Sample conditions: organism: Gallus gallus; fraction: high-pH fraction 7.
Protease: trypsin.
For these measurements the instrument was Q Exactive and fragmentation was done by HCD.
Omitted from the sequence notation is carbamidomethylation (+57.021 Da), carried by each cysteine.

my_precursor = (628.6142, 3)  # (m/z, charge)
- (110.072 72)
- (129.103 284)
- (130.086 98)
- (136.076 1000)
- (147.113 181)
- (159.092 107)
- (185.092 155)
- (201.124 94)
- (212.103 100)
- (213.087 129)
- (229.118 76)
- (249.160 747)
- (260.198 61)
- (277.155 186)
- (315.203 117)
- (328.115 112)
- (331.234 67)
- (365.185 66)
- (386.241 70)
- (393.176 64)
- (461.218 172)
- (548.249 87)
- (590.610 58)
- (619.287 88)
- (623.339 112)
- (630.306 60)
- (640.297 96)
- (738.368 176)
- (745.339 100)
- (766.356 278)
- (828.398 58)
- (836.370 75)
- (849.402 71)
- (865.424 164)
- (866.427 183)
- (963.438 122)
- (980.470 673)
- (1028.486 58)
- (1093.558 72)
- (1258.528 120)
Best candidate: DPDAVKPDDWDEDAPAK
Posterior probability: 0.99
Mods: none | Calculated monoisotopic mass: 1882.8221 Da | Precursor error: -0.7 ppm | Matched intensity: 26% | Backbone bonds with an ion: 8 of 16 | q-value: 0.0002 | Measured neutral mass: 1882.821 Da | Termini: one end was not made by the enzyme | Order taken from the database: D1-P2, A4-K6, P7-W10, E12-D13, P15-A16
Assignments:
- y1, 147.113
- y3, 315.203
- y4, 386.241
- y6, 630.306
- y7, 745.339
- y11, 1258.528
- y15^2, 836.370
- b2, 213.087
- b3, 328.115
- y1-H2O, 129.103
- y1-NH3, 130.086
- y2-NH3, 201.124
- a2, 185.092
- imm(W), 159.092